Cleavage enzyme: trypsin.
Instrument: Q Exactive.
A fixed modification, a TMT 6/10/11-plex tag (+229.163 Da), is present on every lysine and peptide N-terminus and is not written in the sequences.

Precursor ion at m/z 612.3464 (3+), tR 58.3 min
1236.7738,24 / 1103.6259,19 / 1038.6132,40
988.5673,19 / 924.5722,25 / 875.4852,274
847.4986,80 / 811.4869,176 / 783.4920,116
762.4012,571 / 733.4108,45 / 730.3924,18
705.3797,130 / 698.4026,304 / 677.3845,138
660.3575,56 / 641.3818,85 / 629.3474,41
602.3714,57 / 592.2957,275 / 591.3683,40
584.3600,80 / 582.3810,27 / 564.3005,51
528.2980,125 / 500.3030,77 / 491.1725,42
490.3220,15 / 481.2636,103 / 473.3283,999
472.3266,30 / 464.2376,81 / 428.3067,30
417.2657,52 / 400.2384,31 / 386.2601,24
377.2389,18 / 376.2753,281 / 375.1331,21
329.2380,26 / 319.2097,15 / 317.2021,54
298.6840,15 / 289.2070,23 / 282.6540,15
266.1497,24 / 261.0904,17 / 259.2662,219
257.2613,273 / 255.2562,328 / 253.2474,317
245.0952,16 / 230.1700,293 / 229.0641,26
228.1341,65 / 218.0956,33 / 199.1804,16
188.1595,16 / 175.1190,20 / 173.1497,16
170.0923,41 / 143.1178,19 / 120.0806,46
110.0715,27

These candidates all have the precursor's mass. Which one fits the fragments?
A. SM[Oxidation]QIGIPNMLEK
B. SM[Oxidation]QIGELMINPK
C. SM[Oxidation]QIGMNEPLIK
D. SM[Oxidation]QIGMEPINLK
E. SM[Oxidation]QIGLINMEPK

E = SM[Oxidation]QIGLINMEPK.

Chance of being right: 0.99
Peak identities:
376.2753  y_1
473.3283  y_2
602.3714  y_3
733.4108  y_4
317.2021  b_1
464.2376  b_2
592.2957  b_3
705.3797  b_4
762.4012  b_5
875.4852  b_6
988.5673  b_7
584.3600  y_3-H2O
677.3845  y_10-H2O^2
400.2384  b_2-CH4SO
528.2980  b_3-CH4SO
641.3818  b_4-CH4SO
698.4026  b_5-CH4SO
811.4869  b_6-CH4SO
924.5722  b_7-CH4SO
1038.6132  b_8-CH4SO
289.2070  a_1
564.3005  a_3
228.1341  IN internal
261.0904  ME internal
375.1331  NME internal
230.1700  tag ion